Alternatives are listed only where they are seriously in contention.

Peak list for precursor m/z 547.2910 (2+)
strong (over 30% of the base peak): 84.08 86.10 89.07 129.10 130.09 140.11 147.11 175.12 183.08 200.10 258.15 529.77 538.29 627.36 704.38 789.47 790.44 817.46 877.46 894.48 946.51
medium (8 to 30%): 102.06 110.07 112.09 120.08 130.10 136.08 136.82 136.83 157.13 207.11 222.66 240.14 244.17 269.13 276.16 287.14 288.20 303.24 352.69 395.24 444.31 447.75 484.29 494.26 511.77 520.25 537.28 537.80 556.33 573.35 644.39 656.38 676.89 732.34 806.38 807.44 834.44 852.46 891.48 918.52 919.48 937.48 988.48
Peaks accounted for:
  877.46 y7-NH3
  175.12 y1
  200.10 b2
  538.29 p-H2O²⁺
  894.48 y7
  183.08 b2-NH3
  86.10 L/I immonium
  627.36 y5-NH3
  447.75 y7²⁺
  806.38 b7
  511.77 y8²⁺
  919.48 b8
  444.31 y3
  287.14 b3
  556.33 y4-NH3
  102.06 E immonium
  136.08 Y immonium
  112.09 R-NH3 immonium
  288.20 y2
  891.48 a8
  644.39 y5
  520.25 int(YAER)
  573.35 y4
  269.13 b3-H2O
Leading candidate: AQSYAERLR
Conf.: secure, 99%
Mods: none
Formula: C46H76N16O15
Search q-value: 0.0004
Protein match: Phosphoribosyl pyrophosphate synthase-associated protein 1 (PRPSAP1, Q14558)
Location: 184-192
Taxon: Homo sapiens
Measured neutral mass: 1092.567 Da
Order not shown by the fragments: none

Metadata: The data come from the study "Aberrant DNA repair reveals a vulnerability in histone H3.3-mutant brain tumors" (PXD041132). The sample was sourced from Homo sapiens. Recorded for this sample: strain: U2OS; material: cells (histone gel bands from total extract). Proteins were subjected to digestion with trypsin. Acquisition: HCD on Q Exactive HF.